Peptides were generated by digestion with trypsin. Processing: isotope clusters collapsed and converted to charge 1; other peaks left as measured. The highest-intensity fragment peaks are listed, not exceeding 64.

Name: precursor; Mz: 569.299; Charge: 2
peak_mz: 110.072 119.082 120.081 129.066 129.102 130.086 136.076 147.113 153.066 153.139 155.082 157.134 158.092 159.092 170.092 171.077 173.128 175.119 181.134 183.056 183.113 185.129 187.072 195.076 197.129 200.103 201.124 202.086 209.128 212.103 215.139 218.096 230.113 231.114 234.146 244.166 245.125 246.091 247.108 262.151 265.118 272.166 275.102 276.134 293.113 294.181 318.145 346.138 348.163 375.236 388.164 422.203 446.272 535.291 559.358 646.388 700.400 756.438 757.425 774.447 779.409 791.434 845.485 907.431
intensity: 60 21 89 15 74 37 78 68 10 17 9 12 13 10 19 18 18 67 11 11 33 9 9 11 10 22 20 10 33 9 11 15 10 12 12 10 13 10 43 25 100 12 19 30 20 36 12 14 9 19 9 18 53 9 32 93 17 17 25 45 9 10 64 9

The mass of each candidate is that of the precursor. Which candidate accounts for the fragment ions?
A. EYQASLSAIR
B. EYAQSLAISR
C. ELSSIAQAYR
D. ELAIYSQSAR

B = EYAQSLAISR.

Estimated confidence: 99%
Annotated peaks: 265.118 [a(2)], 646.388 [y(6)], 136.076 [imm. Y], 175.119 [y(1)], 845.485 [y(8)], 446.272 [y(4)], 774.447 [y(7)], 183.113 [internal-SL-H2O], 559.358 [y(5)], 262.151 [y(2)], 757.425 [y(7)-NH3], 200.103 [internal-AQ], 293.113 [b(2)], 201.124 [internal-SL], 375.236 [y(3)], 275.102 [b(2)-H2O], 173.128 [internal-SL-CO], 756.438 [y(7)-H2O], 346.138 [b(3)-H2O], 158.092 [y(1)-NH3], 245.125 [y(2)-NH3], 157.134 [internal-LA-CO], 185.129 [internal-LA]